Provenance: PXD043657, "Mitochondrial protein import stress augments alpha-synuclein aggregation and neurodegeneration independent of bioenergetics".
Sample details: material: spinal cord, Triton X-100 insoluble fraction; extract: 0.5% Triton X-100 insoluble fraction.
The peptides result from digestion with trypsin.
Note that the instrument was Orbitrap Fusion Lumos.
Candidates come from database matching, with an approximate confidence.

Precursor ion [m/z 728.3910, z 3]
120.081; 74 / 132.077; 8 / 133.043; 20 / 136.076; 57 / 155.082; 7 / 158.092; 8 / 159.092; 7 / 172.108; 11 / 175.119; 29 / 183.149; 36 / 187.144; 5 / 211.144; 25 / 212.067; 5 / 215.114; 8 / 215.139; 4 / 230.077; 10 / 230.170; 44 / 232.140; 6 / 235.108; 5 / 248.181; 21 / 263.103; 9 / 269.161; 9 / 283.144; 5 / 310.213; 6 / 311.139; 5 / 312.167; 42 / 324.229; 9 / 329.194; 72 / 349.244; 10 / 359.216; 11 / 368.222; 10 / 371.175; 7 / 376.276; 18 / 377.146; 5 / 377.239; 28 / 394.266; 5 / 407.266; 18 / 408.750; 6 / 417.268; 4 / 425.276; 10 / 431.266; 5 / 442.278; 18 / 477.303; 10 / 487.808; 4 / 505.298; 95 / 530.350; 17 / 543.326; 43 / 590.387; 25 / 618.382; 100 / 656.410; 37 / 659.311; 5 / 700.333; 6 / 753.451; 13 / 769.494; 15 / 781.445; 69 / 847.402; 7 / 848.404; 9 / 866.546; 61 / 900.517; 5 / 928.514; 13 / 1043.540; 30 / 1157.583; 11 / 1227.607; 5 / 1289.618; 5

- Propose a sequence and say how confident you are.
  (tmt)-FQIYFDNC(cam)PLLTIPGR
Match confidence: firm, 99%

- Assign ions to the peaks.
  175.119 is y1, 232.140 is y2, 329.194 is y3, 442.278 is y4, 543.326 is y5, 656.410 is y6, 769.494 is y7, 866.546 is y8, 377.239 is b1, 505.298 is b2, 618.382 is b3, 781.445 is b4, 928.514 is b5, 1043.540 is b6, 1157.583 is b7, 158.092 is y1-NH3, 215.114 is y2-NH3, 312.167 is y3-NH3, 349.244 is a1, 477.303 is a2, 590.387 is a3, 753.451 is a4, 900.517 is a5, 155.082 is PG internal, 183.149 is PL-CO internal, 187.144 is LT-CO internal, 211.144 is PL internal, 215.139 is LT internal, 230.077 is DN internal, 235.108 is FD-CO internal, 263.103 is FD internal, 283.144 is YF-CO internal, 311.139 is YF internal, 324.229 is PLL internal, 371.175 is C(cam)PL internal, 377.146 is FDN internal, 425.276 is PLLT internal, 120.081 is imm(F), 133.043 is imm(C(cam)), 136.076 is imm(Y), 230.170 is cleaved tag